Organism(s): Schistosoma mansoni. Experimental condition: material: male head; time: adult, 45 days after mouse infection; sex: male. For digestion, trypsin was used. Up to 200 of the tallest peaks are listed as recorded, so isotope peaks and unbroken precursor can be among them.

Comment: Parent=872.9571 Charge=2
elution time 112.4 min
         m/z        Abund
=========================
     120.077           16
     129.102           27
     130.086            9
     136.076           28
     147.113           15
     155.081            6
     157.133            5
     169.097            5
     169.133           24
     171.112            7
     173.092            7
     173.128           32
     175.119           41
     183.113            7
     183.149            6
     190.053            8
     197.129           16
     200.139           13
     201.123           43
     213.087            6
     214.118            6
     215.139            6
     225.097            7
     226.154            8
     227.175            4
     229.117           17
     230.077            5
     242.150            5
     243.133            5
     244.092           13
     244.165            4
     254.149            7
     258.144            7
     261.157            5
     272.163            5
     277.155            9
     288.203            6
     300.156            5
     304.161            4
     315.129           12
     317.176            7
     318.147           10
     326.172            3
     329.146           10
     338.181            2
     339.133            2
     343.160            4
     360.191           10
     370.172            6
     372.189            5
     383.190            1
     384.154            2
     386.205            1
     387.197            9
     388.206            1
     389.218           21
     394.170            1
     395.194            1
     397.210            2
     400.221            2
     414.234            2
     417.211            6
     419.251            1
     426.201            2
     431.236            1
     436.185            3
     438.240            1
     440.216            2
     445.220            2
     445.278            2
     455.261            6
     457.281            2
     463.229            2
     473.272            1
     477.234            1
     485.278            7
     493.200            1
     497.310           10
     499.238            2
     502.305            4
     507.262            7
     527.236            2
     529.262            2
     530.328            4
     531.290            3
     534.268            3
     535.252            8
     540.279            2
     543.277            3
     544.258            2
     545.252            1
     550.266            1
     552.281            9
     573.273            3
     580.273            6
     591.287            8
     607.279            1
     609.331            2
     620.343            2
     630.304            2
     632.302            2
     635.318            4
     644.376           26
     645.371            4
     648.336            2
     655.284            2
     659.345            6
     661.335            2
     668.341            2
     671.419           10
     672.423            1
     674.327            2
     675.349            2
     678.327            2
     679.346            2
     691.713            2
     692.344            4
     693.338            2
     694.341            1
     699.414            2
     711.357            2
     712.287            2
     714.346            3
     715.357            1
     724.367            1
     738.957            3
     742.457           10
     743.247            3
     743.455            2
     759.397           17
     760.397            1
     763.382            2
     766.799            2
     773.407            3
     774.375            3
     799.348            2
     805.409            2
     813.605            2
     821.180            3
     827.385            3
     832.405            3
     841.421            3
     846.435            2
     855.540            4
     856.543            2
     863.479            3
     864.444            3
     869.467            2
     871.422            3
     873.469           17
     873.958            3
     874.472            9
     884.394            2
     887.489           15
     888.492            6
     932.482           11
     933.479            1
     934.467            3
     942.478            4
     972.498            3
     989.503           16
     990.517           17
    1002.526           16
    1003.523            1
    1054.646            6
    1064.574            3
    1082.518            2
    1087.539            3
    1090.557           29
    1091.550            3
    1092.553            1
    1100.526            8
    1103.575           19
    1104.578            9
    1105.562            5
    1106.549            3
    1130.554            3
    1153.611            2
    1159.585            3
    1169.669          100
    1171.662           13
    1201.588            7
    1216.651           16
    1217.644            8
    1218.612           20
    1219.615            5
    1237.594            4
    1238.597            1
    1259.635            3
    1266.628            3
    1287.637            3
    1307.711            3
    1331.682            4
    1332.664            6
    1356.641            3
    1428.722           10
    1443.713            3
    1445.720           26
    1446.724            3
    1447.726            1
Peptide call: SLVNDLTDKN(deam)NLLER (confidence 0.95); SLVNDLTDKNN(deam)LLER (confidence 0.05)
The doubt is over which residue is modified.
Mods: deamidation on N10 | Elemental formula: C73H125N21O28 | Theoretical neutral mass: 1743.9003 Da | Share of listed intensity explained: 25% | Backbone bonds with an ion: 12 of 14 | Precursor neutral mass: 1743.900 Da
Labelled peaks for the first candidate: y1 175.12 | y2 304.16 | y4 530.33 | y5 644.38 | y6 759.40 | y7 887.49 | y8 1002.53 | y9 1103.58 | y9(2+) 552.28 | y10 1216.65 | y11 1331.68 | y12 1445.72 | b2 201.12 | b4 414.23 | b5 529.26 | y3-NH3 400.22 | y9-H2O(2+) 543.28 | b2-H2O 183.11 | b4-NH3 397.21 | a2 173.13 | p-NH3(2+) 864.44 | VND internal 329.15 | NDL internal 343.16 | y6 M+1 760.40 | y7 M+1 888.49 | y8 M+1 1003.52 | y9 M+1 1104.58 | y10 M+1 1217.64 | y12 M+1 1446.72 | y12 M+2 1447.73